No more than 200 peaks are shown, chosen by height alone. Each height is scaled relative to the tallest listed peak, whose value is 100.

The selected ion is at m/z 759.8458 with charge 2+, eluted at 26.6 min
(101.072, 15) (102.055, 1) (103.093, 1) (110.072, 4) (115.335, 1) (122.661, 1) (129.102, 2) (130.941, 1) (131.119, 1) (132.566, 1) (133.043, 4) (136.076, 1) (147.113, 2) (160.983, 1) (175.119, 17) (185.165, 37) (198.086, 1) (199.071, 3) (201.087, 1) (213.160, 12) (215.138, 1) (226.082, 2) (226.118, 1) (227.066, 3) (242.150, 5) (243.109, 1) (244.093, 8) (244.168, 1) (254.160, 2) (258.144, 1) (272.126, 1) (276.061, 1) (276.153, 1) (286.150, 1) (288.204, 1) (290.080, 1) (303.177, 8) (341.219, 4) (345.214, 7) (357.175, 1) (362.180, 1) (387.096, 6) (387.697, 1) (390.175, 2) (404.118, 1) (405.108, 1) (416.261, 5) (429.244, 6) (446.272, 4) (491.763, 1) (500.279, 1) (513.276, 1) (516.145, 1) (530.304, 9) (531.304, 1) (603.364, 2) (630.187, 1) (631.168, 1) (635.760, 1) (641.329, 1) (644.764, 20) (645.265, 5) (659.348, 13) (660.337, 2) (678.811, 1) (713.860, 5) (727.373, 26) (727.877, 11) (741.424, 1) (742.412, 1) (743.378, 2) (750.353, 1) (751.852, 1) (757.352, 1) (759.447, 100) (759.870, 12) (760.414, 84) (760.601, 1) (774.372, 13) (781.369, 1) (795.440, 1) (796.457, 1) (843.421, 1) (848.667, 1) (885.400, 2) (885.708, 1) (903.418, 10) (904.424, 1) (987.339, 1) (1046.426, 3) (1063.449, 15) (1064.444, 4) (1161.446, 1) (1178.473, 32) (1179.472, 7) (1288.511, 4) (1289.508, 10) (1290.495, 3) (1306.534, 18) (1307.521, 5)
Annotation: imm(Q) (101.072), imm(E) (102.055), imm(C(cam)) (133.043), y1 (175.119), a2 (185.165), b2 (213.160), int(IQ) (242.150), int(QD) (244.093), y2-NH3 (286.150), int(C(+57.02)E) (290.080), y2 (303.177), b3 (341.219), int(IQD) (357.175), int(DC(+57.02)E-H2O) (387.096), int(DC(+57.02)E) (405.108), y3 (416.261), y4-NH3 (513.276), y4 (530.304), y4 isotope (531.304), y10-H2O^2+ (644.764), y10-H2O^2+ isotope (645.265), y5 (659.348), y6-NH3 (757.352), y6 (774.372), y7-H2O (885.400), y7 (903.418), y7 isotope (904.424), y8-NH3 (1046.426), y8 (1063.449), y8 isotope (1064.444), y9-NH3 (1161.446), y9 (1178.473), y9 isotope (1179.472), y10-H2O (1288.511), y10-NH3 (1289.508), y10 (1306.534)
What it could be:
- VIQDC(+57.02)EDENIQR - almost certain, 99%
Modified residues: carbamidomethylation on C5; Formula: C60H99N19O25S; Theoretical neutral mass: 1517.6780 Da; Error: -0.6 ppm; Cleavages seen: 10 of 11; Protein's organism: Homo sapiens

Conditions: Organism(s): Homo sapiens. Conditions of this sample: material: tumor tissue; clinical group: adamantinomatous craniopharyngioma. Peptides were produced with trypsin as the protease. Instrument and fragmentation method: Q Exactive Plus, HCD.